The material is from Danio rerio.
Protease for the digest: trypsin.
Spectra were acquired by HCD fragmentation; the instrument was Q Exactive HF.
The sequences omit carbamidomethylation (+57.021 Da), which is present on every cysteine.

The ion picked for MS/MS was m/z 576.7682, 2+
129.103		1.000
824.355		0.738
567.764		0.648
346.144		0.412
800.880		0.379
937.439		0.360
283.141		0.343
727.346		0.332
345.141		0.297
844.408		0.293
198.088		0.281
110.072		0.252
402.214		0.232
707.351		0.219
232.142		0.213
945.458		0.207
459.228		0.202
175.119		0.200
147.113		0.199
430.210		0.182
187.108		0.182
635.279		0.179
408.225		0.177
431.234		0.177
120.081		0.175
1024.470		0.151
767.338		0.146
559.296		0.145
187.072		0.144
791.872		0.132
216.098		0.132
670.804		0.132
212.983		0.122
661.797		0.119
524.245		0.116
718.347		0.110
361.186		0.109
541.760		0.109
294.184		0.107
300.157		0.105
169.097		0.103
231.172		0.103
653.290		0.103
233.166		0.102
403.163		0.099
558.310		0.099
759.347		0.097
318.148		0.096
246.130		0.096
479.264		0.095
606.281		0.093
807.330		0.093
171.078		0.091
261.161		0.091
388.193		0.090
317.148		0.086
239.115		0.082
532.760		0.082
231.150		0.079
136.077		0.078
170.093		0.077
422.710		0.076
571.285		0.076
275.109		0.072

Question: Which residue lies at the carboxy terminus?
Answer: Arginine (R)

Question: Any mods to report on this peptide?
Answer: Yes. On the peptide: formylation on T6.

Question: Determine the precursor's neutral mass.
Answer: 1151.522 Da [(m/z − 1.00728) × 2].

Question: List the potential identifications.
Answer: QSIGNT(fo)YEGR
Probability correct: 90%
Also possible: none in contention

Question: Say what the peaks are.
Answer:
| m/z | ion |
|---|---|
| 175.119 | y1 |
| 232.142 | y2 |
| 361.186 | y3 |
| 524.245 | y4 |
| 653.290 | y5 |
| 767.338 | y6 |
| 824.355 | y7 |
| 937.439 | y8 |
| 1024.470 | y9 |
| 216.098 | b2 |
| 635.279 | y5-18 |
| 807.330 | y7-17 |
| 198.088 | b2-18 |
| 567.764 | precursor-18^2+ |
| 136.077 | Imm-Y |

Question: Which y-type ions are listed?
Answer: y1, y2, y3, y4, y5, y6, y7, y8 and y9.

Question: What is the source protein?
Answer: Carboxypeptidase B (cpb1, F1QJN9), residues 141 to 150.

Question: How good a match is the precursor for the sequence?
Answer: Since the calculated m/z is 576.7676, the error works out to +1.0 ppm.

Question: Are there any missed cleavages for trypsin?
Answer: No missed cleavages.